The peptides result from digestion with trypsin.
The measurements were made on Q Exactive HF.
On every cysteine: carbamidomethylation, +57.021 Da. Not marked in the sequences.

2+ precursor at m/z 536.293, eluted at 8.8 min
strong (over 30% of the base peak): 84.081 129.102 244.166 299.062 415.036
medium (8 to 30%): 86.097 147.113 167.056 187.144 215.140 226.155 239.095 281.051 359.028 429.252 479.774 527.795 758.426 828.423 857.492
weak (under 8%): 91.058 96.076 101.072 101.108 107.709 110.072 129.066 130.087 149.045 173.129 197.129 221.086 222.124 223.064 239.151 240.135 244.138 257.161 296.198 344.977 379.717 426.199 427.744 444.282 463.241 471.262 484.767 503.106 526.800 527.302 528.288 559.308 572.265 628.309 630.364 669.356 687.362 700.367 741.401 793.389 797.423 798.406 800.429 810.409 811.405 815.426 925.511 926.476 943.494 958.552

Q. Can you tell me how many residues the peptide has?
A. Residues: 9.

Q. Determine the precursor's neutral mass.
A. 1070.571 Da, obtained as 2 × (m/z − 1.00728).

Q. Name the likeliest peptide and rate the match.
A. KQQQDSLPK
Assignment confidence: 99%

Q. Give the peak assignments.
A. Imm-K-NH3 = 84.081, Imm-L/I = 86.097, Imm-Q = 101.072, a1 = 101.108, y1-H2O = 129.102, y1-NH3 = 130.087, y1 = 147.113, y2-H2O = 226.155, b2-H2O = 239.151, b2-NH3 = 240.135, y2 = 244.166, b2 = 257.161, y4 = 444.282, b8++ = 463.241, y5 = 559.308, b5 = 628.309, y6-H2O = 669.356, y6 = 687.362, y7-H2O = 797.423, y7-NH3 = 798.406, a7 = 800.429, b7-H2O = 810.409, y7 = 815.426, b7 = 828.423, y8 = 943.494